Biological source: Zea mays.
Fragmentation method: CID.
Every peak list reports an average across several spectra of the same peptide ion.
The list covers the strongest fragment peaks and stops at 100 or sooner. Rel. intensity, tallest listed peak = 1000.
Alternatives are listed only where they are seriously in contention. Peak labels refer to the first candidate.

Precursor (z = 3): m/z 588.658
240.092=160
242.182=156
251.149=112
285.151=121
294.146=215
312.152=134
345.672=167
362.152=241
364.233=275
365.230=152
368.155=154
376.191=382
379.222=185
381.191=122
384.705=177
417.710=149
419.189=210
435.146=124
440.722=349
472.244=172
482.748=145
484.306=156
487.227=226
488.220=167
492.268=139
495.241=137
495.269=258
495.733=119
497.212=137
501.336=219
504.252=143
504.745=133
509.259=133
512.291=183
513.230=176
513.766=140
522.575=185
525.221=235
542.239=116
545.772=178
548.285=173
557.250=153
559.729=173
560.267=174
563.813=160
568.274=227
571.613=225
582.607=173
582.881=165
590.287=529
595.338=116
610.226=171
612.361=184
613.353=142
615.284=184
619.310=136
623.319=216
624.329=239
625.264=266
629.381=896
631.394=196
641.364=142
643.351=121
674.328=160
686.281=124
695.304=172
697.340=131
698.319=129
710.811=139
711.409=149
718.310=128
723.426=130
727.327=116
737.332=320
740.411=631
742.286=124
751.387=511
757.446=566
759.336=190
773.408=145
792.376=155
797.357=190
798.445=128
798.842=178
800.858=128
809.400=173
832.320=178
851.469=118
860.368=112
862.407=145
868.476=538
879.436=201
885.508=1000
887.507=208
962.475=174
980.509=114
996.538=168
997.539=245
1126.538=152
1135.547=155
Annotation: 501.336 = y4 | 629.381 = y5 +Q | 757.446 = y6 +Q | 379.222 = y6^2 | 885.508 = y7 +Q | 364.233 = b3 +LLH | 495.269 = b4 +M | 623.319 = b5 +Q | 751.387 = b6 +Q | 376.191 = b6^2 | 879.436 = b7 +Q | 504.252 = b8^2 +Q | 1135.547 = b9 +Q | 568.274 = b9^2 | 809.400 = b13^2 | 242.182 = y2-H2O | 484.306 = y4-NH3 | 612.361 = y5-NH3 | 740.411 = y6-NH3 | 868.476 = y7-NH3 | 996.538 = y8-NH3 | 862.407 = b7-NH3 | 495.241 = b8-H2O^2 | 495.733 = b8-NH3^2 | 513.230 = internal-QQQQ | 525.221 = internal-HMQQ | 365.230 = b3 M+1 | 504.745 = b8^2 M+1
Possible peptides:
1. LLHMQQQQQQQILK, 99%
Mods: none; Molecular formula: C76H130N24O22S; Theoretical neutral mass: 1762.9512 Da; Explained intensity: 41%; Residues whose order the peaks leave open: L1-H3, Q11-L13